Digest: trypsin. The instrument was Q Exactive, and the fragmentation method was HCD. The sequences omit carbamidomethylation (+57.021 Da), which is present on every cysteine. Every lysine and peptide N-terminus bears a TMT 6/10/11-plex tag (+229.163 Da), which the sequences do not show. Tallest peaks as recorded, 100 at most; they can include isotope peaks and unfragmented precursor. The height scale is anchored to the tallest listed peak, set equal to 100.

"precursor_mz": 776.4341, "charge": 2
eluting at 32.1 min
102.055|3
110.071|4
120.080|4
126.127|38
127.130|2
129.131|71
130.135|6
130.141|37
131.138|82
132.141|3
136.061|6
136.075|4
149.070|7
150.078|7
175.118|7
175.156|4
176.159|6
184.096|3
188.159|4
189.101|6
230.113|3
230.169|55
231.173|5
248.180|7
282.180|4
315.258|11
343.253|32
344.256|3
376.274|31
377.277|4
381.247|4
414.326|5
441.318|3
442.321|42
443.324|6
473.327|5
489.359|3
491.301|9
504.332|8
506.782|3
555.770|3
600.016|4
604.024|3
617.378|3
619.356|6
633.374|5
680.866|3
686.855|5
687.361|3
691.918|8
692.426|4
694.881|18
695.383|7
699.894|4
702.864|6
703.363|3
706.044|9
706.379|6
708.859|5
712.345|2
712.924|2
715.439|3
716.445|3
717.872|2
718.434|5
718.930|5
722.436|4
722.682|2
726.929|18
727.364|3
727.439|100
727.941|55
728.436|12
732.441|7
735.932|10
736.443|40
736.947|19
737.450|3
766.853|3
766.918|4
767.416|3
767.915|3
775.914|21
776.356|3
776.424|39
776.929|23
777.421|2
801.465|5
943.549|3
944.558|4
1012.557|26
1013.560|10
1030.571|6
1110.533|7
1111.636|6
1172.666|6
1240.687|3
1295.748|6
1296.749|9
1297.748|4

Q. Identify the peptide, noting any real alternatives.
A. IVPNS(ph)VEQK (confidence 0.99)

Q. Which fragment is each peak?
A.
mz,ion
102.055,imm E
126.127,reporter
127.130,reporter
129.131,reporter
130.135,reporter
130.141,reporter
131.138,reporter
132.141,reporter iso1
230.169,cleaved tag
231.173,cleaved tag iso1
315.258,a1
343.253,b1
344.256,b1 iso1
376.274,y1
377.277,y1 iso1
414.326,a2
442.321,b2
443.324,b2 iso1
504.332,y2
506.782,y7-H3PO4^2+
555.770,y7^2+
633.374,y3
722.436,b5-H3PO4
727.439,p-H3PO4^2+
727.941,p-H3PO4^2+ iso1
732.441,y4
776.424,p^2+
776.929,p^2+ iso1
801.465,y5-H3PO4
1012.557,y7-H3PO4
1013.560,y7-H3PO4 iso1
1110.533,y7
1111.636,y8-H3PO4